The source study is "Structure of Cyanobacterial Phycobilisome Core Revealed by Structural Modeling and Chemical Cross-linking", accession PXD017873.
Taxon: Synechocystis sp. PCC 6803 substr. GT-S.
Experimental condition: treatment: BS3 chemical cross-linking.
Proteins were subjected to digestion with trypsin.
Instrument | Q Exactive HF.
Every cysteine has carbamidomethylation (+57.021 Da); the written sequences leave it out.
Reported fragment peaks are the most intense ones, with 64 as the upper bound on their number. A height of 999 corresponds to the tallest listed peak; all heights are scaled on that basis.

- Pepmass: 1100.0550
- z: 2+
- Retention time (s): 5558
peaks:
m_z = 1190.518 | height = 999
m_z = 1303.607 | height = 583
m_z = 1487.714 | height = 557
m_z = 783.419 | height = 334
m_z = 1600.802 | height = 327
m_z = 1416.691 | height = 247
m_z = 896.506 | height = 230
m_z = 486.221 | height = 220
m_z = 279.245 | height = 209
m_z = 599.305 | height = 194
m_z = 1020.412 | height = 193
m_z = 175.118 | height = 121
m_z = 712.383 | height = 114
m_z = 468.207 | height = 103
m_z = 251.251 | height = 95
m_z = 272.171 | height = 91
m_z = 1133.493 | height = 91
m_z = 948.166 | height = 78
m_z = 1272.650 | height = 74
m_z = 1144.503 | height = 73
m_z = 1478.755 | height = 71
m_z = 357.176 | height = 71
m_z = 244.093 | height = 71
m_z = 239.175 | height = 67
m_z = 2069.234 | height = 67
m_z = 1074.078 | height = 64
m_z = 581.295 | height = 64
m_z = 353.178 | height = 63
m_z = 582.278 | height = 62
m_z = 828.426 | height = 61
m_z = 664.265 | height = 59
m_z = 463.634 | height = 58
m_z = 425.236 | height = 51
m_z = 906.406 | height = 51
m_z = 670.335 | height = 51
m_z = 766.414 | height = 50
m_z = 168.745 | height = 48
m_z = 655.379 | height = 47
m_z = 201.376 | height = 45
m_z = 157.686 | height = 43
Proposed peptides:
1. ELQDIIAILGLDELS(fo)EEDR: 80%
2. anything else: 20%
Labelled peaks: y1 (175.12), internal QD (244.09), b3-H2O (353.18), internal LQD (357.18), b4-H2O (468.21), b4 (486.22), b5-H2O (581.30), b5-NH3 (582.28), b5 (599.31), b6 (712.38), b7 (783.42), b8 (896.51), y8 (1020.41), y9 (1133.49), y10 (1190.52), y11 (1303.61), y12 (1416.69), y13 (1487.71), y14 (1600.80)